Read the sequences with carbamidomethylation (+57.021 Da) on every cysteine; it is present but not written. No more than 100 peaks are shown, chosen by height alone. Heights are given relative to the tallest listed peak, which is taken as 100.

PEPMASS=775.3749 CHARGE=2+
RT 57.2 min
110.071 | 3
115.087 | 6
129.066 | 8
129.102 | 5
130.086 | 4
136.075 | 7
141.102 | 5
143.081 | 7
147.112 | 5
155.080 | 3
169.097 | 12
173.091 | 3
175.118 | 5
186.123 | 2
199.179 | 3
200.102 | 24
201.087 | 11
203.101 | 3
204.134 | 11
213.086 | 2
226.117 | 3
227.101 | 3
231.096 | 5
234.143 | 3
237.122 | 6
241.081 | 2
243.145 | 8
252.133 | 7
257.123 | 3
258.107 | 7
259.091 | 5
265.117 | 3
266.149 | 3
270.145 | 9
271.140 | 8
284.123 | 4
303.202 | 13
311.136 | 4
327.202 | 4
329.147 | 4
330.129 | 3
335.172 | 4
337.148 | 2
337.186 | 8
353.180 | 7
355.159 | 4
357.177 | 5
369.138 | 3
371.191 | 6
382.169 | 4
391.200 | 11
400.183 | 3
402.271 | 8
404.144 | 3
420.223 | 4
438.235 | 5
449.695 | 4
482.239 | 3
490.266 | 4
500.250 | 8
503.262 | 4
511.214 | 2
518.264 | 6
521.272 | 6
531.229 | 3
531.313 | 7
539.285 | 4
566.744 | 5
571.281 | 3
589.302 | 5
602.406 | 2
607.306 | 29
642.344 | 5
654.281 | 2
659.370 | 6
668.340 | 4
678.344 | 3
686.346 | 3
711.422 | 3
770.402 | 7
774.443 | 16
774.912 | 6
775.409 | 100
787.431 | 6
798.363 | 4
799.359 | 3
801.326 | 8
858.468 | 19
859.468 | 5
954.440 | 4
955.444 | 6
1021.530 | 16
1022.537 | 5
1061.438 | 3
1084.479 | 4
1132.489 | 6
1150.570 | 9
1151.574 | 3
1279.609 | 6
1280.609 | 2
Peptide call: no peptide assigned

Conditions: The sample derives from Mus musculus. Experimental condition: genotype: wild type. The digest was prepared with trypsin. Which instrument and fragmentation? Q Exactive Plus and HCD.